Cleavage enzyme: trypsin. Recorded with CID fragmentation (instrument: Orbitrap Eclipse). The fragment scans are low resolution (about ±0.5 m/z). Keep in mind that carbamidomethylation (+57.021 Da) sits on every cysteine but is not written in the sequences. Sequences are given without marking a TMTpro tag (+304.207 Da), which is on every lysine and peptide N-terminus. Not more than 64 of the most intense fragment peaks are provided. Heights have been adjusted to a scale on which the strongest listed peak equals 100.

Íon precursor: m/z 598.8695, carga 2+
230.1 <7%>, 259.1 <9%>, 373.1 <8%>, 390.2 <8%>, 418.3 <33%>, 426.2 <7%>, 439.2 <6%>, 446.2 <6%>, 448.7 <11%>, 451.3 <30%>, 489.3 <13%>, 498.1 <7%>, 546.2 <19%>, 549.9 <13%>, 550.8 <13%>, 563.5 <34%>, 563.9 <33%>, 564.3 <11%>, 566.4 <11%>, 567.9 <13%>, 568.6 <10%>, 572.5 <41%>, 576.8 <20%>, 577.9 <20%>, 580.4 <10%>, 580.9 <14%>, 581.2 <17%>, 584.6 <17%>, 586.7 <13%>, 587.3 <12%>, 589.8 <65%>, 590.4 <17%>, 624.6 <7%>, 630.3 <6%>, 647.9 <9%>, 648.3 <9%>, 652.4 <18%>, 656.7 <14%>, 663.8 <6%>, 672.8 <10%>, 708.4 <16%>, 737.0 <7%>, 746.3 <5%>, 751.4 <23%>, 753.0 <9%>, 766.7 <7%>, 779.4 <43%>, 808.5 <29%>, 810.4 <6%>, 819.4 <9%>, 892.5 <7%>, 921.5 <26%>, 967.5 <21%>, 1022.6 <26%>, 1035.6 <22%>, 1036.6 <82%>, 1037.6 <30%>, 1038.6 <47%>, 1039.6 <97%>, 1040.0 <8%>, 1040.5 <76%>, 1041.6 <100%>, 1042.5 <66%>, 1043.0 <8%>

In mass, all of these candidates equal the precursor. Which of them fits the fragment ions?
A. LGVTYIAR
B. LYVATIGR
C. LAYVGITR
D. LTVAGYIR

C, LAYVGITR.

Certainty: firm
Assigned peaks: 446.2 = y4; 708.4 = y6; 779.4 = y7; 418.3 = b1; 489.3 = b2; 652.4 = b3; 751.4 = b4; 808.5 = b5; 921.5 = b6; 1022.6 = b7; 259.1 = y2-NH3; 390.2 = a1 or y7²⁺; 589.8 = parent-H2O²⁺